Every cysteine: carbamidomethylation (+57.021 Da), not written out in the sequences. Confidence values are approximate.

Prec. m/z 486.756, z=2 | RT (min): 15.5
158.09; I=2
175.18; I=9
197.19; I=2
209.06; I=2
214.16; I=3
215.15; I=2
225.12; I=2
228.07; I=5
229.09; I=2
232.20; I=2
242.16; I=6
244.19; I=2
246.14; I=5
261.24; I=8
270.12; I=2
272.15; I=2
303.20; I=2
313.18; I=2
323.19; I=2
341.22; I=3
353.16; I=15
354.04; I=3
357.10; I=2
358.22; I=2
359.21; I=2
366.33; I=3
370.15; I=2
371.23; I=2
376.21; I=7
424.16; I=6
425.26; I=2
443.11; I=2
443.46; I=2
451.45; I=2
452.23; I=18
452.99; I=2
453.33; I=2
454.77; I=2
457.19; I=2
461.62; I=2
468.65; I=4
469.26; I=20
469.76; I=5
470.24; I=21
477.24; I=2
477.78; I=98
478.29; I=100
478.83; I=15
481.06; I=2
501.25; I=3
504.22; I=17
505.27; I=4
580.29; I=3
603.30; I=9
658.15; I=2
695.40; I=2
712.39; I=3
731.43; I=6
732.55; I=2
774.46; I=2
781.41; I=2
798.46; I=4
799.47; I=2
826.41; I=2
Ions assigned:
  261.24 y2 +NK
  376.21 y3 +D
  504.22 y4 +Q
  603.30 y5 +V
  731.43 y6 +Q
  366.33 y6++
  242.16 b2 +QL
  370.15 b3 +Q
  469.26 b4 +V
  712.39 b6 +QD
  244.19 y2-NH3
  225.12 b2-NH3
  353.16 b3-NH3
  452.23 b4-NH3
  580.29 b5-NH3
  214.16 a2
  798.46 a7
  477.78 p-H2O++
  354.04 b3-NH3 isotope
  505.27 y4 isotope
  732.55 y6 isotope
What it could be:
- QLQVQDNK (confidence 99%)
Theoretical neutral mass: 971.5036 Da
Cleavages seen: 5 of 7
Protein's organism: Prymnesium parvum
Order taken from the database: Q1-L2, N7-K8

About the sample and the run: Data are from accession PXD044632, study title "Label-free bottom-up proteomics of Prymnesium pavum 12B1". The sample was taken from Prymnesium parvum. The sample: strain: 12B1; material: lyophilized cell pellet; extract: tryptic peptides (urea/SDS lysate). Digestion was done with trypsin. Spectra from Orbitrap Fusion, fragmentation method CID. MS2 resolution: low (0.5 m/z tolerance).